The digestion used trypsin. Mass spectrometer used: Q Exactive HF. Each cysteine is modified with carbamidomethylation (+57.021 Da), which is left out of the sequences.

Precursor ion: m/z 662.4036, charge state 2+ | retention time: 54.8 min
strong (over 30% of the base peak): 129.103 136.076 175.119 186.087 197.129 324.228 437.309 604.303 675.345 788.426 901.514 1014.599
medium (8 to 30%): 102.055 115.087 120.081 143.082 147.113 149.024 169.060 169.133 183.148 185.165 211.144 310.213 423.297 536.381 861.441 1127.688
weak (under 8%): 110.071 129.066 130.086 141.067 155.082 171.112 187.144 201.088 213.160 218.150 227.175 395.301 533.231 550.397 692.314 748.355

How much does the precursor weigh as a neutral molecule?
Using (m/z − 1.00728) × 2, the mass is 1322.793 Da.

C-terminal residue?
That is arginine (R).

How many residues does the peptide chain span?
It has 12 residues.

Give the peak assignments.
  175.119 y1
  604.303 y5
  675.345 y6
  788.426 y7
  901.514 y8
  1014.599 y9
  1127.688 y10
  197.129 b2
  310.213 b3
  423.297 b4
  536.381 b5
  169.133 a2
  395.301 a4
  129.066 internal-AG
  183.148 internal-PL-CO
  211.144 internal-PL
  227.175 internal-LL
  324.228 internal-PLL
  550.397 internal-PLLLI
  102.055 Imm-E

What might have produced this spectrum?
{"VPLLLIAGEKDR": "firm"}

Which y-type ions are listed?
y1, y5, y6, y7, y8, y9 and y10.

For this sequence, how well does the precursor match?
By calculation the m/z is 662.4034, which means an error of +0.3 ppm.

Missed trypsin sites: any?
Yes, 1; the enzyme did not cut after K10.